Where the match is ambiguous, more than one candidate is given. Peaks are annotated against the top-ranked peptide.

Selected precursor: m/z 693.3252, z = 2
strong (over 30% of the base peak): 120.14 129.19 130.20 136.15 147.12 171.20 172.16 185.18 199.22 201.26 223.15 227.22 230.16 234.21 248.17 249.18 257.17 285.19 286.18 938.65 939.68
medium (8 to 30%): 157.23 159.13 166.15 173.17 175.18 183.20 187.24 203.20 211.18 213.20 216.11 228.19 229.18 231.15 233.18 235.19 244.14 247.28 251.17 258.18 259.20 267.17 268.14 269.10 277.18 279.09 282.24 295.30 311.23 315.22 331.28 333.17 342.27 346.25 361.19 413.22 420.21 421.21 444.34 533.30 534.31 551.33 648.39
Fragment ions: y1 147.12, y2 234.21, y4 420.21, y5 533.30, y6 648.39, b2 199.22, b3 346.25, y1-H2O 129.19, y2-H2O 216.11, a2 171.20, F immonium 120.14
Interpretation: VVM(ox)FNMDIGESK (75%) / VVMFNM(ox)DIGESK (20%)
Positional isomers that this scan does not fully resolve.
From protein: Transmembrane emp24 domain-containing protein (552602, A0A7M7GTG7) | Position in protein: 104-115 | Protein's organism: Apis mellifera | Observed mass: 1384.636 Da

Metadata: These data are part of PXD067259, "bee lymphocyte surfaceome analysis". Organism: Apis mellifera. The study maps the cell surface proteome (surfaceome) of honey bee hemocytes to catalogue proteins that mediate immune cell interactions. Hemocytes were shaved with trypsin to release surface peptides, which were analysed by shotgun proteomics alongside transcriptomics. Experimental condition: material: hemocytes; extract: cell-surface tryptic shaving peptides. Peptides were produced with trypsin as the protease. The instrument in this experiment was Orbitrap Exploris 240; ions were fragmented by HCD. Fragment tolerance: 0.5 m/z.